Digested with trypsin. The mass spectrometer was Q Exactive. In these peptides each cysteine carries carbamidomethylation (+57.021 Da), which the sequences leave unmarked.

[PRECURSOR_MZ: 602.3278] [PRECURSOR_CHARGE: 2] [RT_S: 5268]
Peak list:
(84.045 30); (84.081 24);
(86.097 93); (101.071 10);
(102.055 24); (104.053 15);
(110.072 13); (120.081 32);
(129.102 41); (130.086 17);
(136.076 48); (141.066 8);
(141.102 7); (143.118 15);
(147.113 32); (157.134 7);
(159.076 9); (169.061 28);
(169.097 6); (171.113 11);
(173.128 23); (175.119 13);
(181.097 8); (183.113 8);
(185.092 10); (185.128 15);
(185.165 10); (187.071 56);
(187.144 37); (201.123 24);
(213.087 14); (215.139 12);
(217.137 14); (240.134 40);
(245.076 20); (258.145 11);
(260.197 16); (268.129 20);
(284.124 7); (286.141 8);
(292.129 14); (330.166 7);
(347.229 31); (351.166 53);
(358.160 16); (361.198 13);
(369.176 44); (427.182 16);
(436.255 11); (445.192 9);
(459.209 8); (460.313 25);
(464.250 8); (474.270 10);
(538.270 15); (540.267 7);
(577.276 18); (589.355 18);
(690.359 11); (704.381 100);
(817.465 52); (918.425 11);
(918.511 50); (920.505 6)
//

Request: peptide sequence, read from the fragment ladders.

Taking the precursor at m/z 602.3278 with its charge of 2+, we get a neutral mass of 1202.641 Da.

y series, C-terminal end first, starting from the mass of water plus a proton (19.018):
y1 147.113: +128.095 = K
y2 260.197: +113.084 = L/I
y3 347.229: +87.032 = S
y4 460.313: +113.084 = L/I
y5 589.355: +129.042 = E
y6 704.381: +115.026 = D
y7 817.465: +113.084 = L/I
y8 918.511: +101.046 = T
Spacing between the final y ion and MH+: 285.14 = a gap that fits E + R, or V + W (order open)

We read the b series from the N-terminus, starting from a proton (1.007):
b? 187.071: +186.064 = a gap that fits W, or A + D, or E + G (order open)
b? 286.141: +99.070 = V

So far the sequence reads [186.064]VTLDELSLK, with masses in place of the unread parts. L is written for L/I.

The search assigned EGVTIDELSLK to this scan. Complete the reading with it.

- EG: calculated 186.064, observed 186.064
The whole peptide comes to 1202.639 Da, against 1202.641 measured.

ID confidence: almost certain
Annotation:
* 147.11 = y1
* 260.20 = y2
* 347.23 = y3
* 460.31 = y4
* 589.36 = y5
* 704.38 = y6
* 817.47 = y7
* 918.51 = y8
* 187.07 = b2
* 286.14 = b3
* 129.10 = y1-H2O
* 130.09 = y1-NH3
* 169.06 = b2-H2O
* 268.13 = b3-H2O
* 369.18 = b4-H2O
* 102.06 = a1
* 159.08 = a2
* 258.15 = a3
* 173.13 = VT-CO internal
* 183.11 = VT-H2O internal
* 187.14 = TI-CO internal
* 201.12 = VT internal
* 215.14 = TI internal
* 245.08 = DE internal
* 330.17 = TID internal
* 358.16 = IDE internal
* 445.19 = DELS internal
* 459.21 = TIDE internal
* 84.05 = immonium E-H2O
* 84.08 = immonium K-NH3
* 86.10 = immonium L/I